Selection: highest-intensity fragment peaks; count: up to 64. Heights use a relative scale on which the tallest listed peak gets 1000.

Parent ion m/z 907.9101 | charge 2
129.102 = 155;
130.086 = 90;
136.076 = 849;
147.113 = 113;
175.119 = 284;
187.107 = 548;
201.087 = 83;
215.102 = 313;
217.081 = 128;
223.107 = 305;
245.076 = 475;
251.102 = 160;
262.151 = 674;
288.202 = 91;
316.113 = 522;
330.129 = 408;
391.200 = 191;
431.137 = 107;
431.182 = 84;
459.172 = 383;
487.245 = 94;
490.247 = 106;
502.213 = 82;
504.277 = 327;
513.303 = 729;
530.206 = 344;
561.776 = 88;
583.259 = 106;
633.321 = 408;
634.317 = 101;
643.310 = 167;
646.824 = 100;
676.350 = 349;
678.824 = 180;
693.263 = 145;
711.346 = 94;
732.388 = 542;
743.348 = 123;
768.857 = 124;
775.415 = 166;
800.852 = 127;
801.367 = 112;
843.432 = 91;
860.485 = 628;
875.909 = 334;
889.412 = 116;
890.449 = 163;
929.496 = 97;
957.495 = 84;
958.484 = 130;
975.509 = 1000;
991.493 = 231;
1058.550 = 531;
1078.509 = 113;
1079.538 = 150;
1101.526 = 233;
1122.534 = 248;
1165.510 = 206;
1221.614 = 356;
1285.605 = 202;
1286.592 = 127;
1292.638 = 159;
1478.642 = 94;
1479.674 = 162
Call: DVDEAYM(+15.99)N(+0.98)KVELESR
Conf.: 99%
Other contenders: none
Modifications: oxidation on M7 and deamidation on N8
Share of listed intensity explained: 69%
Backbone bonds with an ion: 12 of 14
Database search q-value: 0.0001
Source protein: Keratin, type II cytoskeletal 8 (KRT8, P05787)
Matched peaks: immonium Y (136.076); y(1) (175.119); a(2) (187.107); internal EA (201.087); b(2) (215.102); internal ES (217.081); internal DE (245.076); y(2) (262.151); internal DEA (316.113); b(3) (330.129); b(4) (459.172); y(4)-NH3 (487.245); a(5) (502.213); y(4) (504.277); b(5) (530.206); y(9)++ (561.776); y(5) (633.321); y(10)++ (643.310); y(11)-CH4SO++ (646.824); y(11)++ (678.824); b(6) (693.263); y(12)-CH4SO++ (711.346); y(6) (732.388); y(12)++ (743.348); y(13)-CH4SO++ (768.857); y(13)++ (800.852); y(7) (860.485); precursor-CH4SO++ (875.909); y(8)-H2O (957.495); y(8)-NH3 (958.484); y(8) (975.509); y(9)-CH4SO (1058.550); y(9) (1122.534); y(10)-CH4SO (1221.614); y(10) (1285.605)

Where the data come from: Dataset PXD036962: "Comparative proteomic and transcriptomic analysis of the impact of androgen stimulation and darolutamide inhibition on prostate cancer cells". Taxon: Homo sapiens. Conditions of this sample: strain: VCaP; material: prostate cancer cell line. Digestion enzyme: trypsin. Precursors were fragmented using HCD; instrument: Q Exactive Plus.